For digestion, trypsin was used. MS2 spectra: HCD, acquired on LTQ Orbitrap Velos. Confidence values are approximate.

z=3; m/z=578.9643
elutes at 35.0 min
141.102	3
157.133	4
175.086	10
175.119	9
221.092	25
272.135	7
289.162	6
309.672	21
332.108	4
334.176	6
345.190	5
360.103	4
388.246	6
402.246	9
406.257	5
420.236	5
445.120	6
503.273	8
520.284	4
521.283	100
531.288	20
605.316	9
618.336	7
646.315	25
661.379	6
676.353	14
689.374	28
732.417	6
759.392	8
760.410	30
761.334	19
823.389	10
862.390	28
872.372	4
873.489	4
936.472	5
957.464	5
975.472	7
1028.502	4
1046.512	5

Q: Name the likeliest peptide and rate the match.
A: [iTRAQ8plex]-TDPAALTDDEINR
Confidence in the match: near certain, 99%

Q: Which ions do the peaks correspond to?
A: 175.119 -> y1; 272.135 -> y2-NH3; 289.162 -> y2; 332.108 -> internal TDD; 360.103 -> internal DDE; 402.246 -> y3; 406.257 -> b1; 503.273 -> b2-H2O; 521.283 -> b2; 531.288 -> y4; 618.336 -> b3; 646.315 -> y5; 661.379 -> a4; 689.374 -> b4; 732.417 -> a5; 760.410 -> b5; 761.334 -> y6; 862.390 -> y7; 873.489 -> b6; 957.464 -> y8-H2O; 975.472 -> y8; 1028.502 -> y9-H2O; 1046.512 -> y9